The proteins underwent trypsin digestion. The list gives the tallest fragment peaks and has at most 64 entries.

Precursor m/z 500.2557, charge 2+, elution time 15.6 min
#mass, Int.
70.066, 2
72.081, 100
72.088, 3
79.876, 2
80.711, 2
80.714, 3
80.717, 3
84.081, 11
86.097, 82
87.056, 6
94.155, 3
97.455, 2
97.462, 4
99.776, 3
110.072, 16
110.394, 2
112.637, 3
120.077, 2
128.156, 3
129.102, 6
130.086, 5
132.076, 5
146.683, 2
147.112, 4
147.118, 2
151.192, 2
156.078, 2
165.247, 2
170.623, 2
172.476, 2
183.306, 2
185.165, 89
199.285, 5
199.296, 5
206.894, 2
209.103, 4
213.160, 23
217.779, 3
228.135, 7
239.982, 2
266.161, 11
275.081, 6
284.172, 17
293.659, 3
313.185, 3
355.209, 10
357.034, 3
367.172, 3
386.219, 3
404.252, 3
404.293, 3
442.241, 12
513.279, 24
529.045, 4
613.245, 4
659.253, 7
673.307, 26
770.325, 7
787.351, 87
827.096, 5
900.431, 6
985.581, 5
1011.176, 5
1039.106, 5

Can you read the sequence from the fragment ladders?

The precursor, m/z 500.2557 with charge state 2+, has neutral mass 998.497 Da.

y series, C-terminal end first, starting from the mass of water plus a proton (19.018):
y1 147.112: +128.094 = K
y2 284.172: +137.060 = H
y3 355.209: +71.037 = A
y4 442.241: +87.032 = S
y5 513.279: +71.038 = A
y6 673.307: +160.028 = C(+57.02)
y7 787.351: +114.044 = N
y8 900.431: +113.080 = L/I
From the last y ion to the whole peptide (MH+): 99.07 = V

The matched peptide is VLNC[Carbamidomethyl]ASAHK, calculated mass 998.497 Da. Caveat: nothing in these steps tells L from I.

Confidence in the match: confident, 99%
Interpreted peaks: y1 = 147.11, y2 = 284.17, y3 = 355.21, y4 = 442.24, y5 = 513.28, y6 = 673.31, y7 = 787.35, y8 = 900.43, b2 = 213.16, y1-H2O = 129.10, y1-NH3 = 130.09, y2-H2O = 266.16, y7-NH3 = 770.33, a2 = 185.17, internal AH = 209.10, internal LN = 228.14, internal NC[Carbamidomethyl] = 275.08, internal ASAH = 367.17, imm V = 72.08, imm K-NH3 = 84.08, imm L/I = 86.10, imm N = 87.06, imm H = 110.07